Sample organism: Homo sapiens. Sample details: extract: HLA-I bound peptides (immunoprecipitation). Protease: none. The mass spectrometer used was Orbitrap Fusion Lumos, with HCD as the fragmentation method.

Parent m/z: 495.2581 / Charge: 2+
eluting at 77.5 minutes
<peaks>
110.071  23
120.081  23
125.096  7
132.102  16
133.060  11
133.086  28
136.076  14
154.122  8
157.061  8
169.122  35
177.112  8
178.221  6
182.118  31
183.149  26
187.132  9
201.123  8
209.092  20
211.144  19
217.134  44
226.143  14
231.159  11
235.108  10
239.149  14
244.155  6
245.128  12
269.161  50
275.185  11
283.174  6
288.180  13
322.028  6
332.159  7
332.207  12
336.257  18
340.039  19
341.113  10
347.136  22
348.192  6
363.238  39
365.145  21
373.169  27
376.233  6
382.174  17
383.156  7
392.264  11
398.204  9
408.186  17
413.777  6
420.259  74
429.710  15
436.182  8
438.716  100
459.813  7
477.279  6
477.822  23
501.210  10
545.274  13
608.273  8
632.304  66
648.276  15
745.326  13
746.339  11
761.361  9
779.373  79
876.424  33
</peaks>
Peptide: LPFSFEHI
Assignment confidence: 0.99
Share of listed intensity explained: 43% | Bond coverage: 7 of 7 | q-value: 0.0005 | Protein's organism: Homo sapiens | Neutral mass: 988.502 Da | Order not shown by the fragments: none
What each peak is: 110.071 [H immonium]; 120.081 [F immonium]; 132.102 [y1]; 183.149 [a2]; 211.144 [b2]; 269.161 [y2]; 332.159 [internal-PFS]; 382.174 [internal-FSF]; 398.204 [y3]; 429.710 [b7++]; 438.716 [y7++]; 501.210 [internal-SFEH]; 545.274 [y4]; 608.273 [internal-PFSFE]; 632.304 [y5]; 745.326 [internal-PFSFEH]; 761.361 [y6-H2O]; 779.373 [y6]; 876.424 [y7]